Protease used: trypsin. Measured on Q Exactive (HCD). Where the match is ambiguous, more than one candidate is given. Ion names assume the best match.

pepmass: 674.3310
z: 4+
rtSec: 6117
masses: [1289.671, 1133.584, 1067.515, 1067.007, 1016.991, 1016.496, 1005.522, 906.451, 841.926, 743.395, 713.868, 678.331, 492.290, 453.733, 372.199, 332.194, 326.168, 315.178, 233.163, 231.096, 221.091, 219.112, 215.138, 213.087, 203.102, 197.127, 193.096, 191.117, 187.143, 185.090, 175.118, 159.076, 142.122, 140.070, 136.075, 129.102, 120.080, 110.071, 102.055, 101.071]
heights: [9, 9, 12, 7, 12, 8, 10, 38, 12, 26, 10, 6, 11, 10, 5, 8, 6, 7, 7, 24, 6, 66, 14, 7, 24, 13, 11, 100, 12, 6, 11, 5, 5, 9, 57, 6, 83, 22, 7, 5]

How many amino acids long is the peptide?
25 residues.

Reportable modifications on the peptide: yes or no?
The answer is no.

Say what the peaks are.
- imm(Q), 101.071
- imm(E), 102.055
- imm(H), 110.071
- imm(F), 120.080
- imm(Y), 136.075
- TG internal, 159.076
- y1+, 175.118
- LT-CO internal, 187.143
- a2+, 191.117
- GY-CO internal, 193.096
- LT-H2O internal, 197.127
- TE-CO internal, 203.102
- TE-H2O internal, 213.087
- LT internal, 215.138
- b2+, 219.112
- GY internal, 221.091
- TE internal, 231.096
- y5++, 315.178
- b3+, 332.194
- y7++, 372.199
- y8++, 453.733
- y4+, 492.290
- y13++, 713.868
- y7+, 743.395
- y16++, 841.926
- y8+, 906.451
- y9+, 1005.522
- y19++, 1016.496
- y19++ isotope, 1016.991
- y20++, 1067.007
- y20++ isotope, 1067.515
- y10+, 1133.584
- y12+, 1289.671

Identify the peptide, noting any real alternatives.
AFLTETGYEAANHGVQVYGGHGFIR
ID confidence: 99%

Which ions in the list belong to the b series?
b2 and b3.

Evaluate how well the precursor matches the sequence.
m/z calculated: 674.3319. Resulting error: -1.4 ppm.